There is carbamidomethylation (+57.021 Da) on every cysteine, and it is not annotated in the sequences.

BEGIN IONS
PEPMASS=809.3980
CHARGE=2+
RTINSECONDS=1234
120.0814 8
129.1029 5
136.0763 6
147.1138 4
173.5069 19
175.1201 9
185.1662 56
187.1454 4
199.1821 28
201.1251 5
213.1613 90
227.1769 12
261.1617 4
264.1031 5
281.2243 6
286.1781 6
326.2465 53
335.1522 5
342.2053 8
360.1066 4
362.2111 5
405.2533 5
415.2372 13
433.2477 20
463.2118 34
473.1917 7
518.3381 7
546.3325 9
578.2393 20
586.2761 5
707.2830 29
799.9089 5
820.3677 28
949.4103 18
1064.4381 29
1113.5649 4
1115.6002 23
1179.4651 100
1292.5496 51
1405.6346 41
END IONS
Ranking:
#1 IVLIDDELEDGACR, probability 99%
Elemental formula: C67H112N18O26S
Theoretical neutral mass: 1616.7716 Da
Cleavages seen: 11 of 13
From protein: Cell division control protein 48 (CDC48, P25694)
Position in protein: 80-93
Protein's organism: Saccharomyces cerevisiae
Precursor neutral mass: 1616.781 Da
Residues whose order the peaks leave open: I1-V2, G11-A12
Annotated peaks: [(1179.4651, "y10"), (213.1613, "b2"), (185.1662, "a2"), (326.2465, "b3"), (1292.5496, "y11"), (1405.6346, "y12"), (463.2118, "y4"), (707.2830, "y6"), (1064.4381, "y9"), (820.3677, "y7"), (199.1821, "internal-LI-CO"), (578.2393, "y5"), (949.4103, "y8"), (227.1769, "internal-LI"), (175.1201, "y1"), (342.2053, "internal-LID"), (473.1917, "internal-IDDE"), (335.1522, "y2"), (360.1066, "internal-DDE")]

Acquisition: Source species: Saccharomyces cerevisiae. Sample details: method: nano C18 LC, Orbitrap Fusion DDA, label-free. The protein sample was treated with trypsin for digestion. Precursor fragmentation: HCD.